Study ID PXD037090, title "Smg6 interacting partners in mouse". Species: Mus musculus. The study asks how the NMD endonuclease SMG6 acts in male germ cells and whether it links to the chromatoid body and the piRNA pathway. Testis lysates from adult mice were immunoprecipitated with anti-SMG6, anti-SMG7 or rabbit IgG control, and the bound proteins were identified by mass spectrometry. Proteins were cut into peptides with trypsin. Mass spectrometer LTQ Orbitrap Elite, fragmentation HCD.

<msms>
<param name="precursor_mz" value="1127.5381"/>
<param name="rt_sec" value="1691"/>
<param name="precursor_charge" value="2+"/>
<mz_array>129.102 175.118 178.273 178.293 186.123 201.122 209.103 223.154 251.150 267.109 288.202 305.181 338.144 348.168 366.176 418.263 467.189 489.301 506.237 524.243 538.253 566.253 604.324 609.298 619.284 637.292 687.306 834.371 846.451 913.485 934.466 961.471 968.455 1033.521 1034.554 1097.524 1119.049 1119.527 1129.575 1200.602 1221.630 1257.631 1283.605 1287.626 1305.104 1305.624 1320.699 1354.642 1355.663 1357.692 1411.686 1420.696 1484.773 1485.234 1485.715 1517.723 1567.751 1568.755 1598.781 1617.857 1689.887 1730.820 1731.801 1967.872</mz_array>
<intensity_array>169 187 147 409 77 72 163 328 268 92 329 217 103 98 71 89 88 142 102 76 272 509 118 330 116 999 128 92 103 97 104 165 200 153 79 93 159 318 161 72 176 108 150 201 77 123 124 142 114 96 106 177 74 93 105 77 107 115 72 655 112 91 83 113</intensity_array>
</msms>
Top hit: HIDSAYFYQNEEEVGLAIR, 0.99
Chemical formula: C101H148N26O33
Error: -3.8 ppm
Backbone bonds with an ion: 9 of 18
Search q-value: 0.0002
Species: Mus musculus
Observed mass: 2253.062 Da
Stretches of unproven order: H1-I2, S4-A5, N10-A17
Peak annotations: 175.118: y1, 288.202: y2, 1129.575: y10, 1257.631: y11, 1420.696: y12, 1567.751: y13, 1730.820: y14, 251.150: b2, 366.176: b3, 524.243: b5, 687.306: b6, 834.371: b7, 348.168: b3-H2O, 506.237: b5-H2O, 223.154: a2, 1568.755: y13 isotope
Another precursor seems to contribute: VAEEHAPSIVFIDEIDAIGTK (2+), giving 305.181: y3, 418.263: y4, 489.301: y5, 566.253: b5, 604.324: y6, 637.292: b6, 846.451: y8, 961.471: y9, 1033.521: b10, 1221.630: y11, 1320.699: y12, 1617.857: y15